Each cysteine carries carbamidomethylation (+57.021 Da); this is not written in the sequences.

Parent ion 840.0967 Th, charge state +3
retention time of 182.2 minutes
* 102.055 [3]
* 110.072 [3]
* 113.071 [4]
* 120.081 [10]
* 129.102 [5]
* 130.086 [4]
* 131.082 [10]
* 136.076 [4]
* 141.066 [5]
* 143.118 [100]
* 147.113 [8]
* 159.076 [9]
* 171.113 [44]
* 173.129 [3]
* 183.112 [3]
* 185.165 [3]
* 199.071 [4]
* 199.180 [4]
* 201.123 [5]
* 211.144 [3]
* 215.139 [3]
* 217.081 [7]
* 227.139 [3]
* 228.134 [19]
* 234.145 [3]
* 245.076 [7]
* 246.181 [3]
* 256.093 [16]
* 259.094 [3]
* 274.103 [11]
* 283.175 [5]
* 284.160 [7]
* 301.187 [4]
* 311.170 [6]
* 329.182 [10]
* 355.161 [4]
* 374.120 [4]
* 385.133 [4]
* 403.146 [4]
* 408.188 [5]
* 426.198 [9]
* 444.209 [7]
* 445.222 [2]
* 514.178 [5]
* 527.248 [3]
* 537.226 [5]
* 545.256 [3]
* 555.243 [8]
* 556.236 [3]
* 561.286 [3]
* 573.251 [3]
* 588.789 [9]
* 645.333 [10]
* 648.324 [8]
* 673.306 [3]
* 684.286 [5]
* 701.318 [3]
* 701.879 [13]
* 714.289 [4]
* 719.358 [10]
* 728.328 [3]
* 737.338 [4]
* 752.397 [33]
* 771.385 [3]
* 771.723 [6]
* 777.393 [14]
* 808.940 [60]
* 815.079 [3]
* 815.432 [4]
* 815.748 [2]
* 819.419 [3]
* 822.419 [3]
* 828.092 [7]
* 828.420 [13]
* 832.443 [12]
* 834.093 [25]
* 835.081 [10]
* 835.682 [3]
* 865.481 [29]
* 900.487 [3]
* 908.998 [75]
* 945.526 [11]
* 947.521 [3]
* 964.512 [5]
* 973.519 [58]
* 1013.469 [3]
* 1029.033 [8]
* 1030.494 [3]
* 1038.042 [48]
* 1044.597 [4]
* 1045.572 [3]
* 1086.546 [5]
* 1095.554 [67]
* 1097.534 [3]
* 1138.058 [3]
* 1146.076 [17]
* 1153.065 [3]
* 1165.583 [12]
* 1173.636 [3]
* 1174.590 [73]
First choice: GLGTDEESILTLLTSRSNAQRQE (confidence 99%)
Modifications: none; Calculated mass: 2517.2671 Da; Bond coverage: 12 of 22; Protein match: Annexin A5 (ANXA5, P08758); Location: 30-52; Species: Homo sapiens; Observed mass: 2517.268 Da; Residues whose order the peaks leave open: G1-L2, T14-E23
Fragment ions:
102.06: immonium E
131.08: int(GT-28)
141.07: int(GT-18)
143.12: a2
159.08: int(GT)
171.11: b2
173.13: int(SI-28)
183.11: int(SI-18)
199.07: int(TD-18)
201.12: int(SI)
215.14: int(LT)
217.08: int(TD)
228.13: b3
245.08: int(DE)
256.09: int(GTD-18)
259.09: y2-17
274.10: int(GTD)
301.19: a4
311.17: b4-18
329.18: b4
374.12: int(DEE)
403.15: int(GTDE)
408.19: y7-17^2
426.20: b5-18
444.21: b5
545.26: a6
555.24: b6-18
573.25: b6
588.79: y10^2
645.33: y11^2
684.29: b7-18
701.88: y12^2
728.33: y6-17
752.40: y13^2
808.94: y14^2
834.09: p-18^3
865.48: y15^2
900.49: y16-17^2
909.00: y16^2
964.51: y17-18^2
973.52: y17^2
1029.03: y18-18^2
1038.04: y18^2
1086.55: y19-18^2
1095.55: y19^2
1146.08: y20^2
1165.58: y21-18^2
1174.59: y21^2

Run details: The sample material stems from Homo sapiens. Sample conditions: method: Q Exactive, LC-MS/MS. MS/MS fragmentation: HCD.